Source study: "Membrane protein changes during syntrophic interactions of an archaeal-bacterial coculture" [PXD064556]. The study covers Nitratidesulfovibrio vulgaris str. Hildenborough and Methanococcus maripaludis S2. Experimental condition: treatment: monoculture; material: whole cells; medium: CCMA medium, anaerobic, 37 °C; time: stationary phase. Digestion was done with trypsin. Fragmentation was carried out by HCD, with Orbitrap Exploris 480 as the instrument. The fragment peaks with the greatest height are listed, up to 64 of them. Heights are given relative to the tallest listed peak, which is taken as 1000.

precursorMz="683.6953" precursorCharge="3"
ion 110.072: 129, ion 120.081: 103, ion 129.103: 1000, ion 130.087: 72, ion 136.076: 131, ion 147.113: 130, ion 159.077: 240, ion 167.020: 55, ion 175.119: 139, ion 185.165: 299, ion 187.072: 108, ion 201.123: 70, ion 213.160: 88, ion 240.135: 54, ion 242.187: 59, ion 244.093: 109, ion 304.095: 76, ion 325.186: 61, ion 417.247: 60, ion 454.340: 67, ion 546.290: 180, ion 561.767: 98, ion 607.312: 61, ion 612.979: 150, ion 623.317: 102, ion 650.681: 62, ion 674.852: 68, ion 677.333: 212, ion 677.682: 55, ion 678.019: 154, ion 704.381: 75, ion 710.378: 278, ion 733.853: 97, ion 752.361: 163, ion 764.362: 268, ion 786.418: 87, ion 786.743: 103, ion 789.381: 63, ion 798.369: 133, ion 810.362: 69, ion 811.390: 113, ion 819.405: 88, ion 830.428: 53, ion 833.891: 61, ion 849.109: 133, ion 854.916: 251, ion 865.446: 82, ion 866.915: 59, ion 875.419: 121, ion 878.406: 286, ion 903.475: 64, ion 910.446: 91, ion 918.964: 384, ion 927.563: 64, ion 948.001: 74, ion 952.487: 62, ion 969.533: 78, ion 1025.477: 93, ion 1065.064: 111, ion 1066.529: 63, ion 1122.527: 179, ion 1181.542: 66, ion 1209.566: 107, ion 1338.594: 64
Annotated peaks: 175.119 is y1+; 417.247 is y3+; 546.290 is y4+; 677.333 is y5+; 764.362 is y6+; 878.406 is y7+; 1025.477 is y8+; 1122.527 is y9+; 561.767 is y9++; 1209.566 is y10+; 1338.594 is y11+; 733.853 is y12++; 798.369 is y13++; 854.916 is y14++; 918.964 is y15++; 612.979 is y15+++; 213.160 is b2+; 454.340 is b4+; 910.446 is y15-NH3++; 185.165 is a2+; 678.019 is prec-NH3+++; 242.187 is int(LK); 120.081 is immonium F
Best candidate: VLKLEKESPFNSMEIER
Estimated confidence: near certain, 99%
Next best: n/a
Monoisotopic mass: 2048.0612 Da; Explained intensity: 43%; Backbone bonds with an ion: 14 of 16; Source protein: tRNA (guanine(10)-N(2))-dimethyltransferase (MMP0149, Q6M0W9); Protein positions: 110-126; Observed mass: 2048.064 Da
Likely also present: VSDNSLEATFER [z=2] - 623.317 is y5+; 752.361 is y6+; 865.446 is y7+; 1181.542 is y10+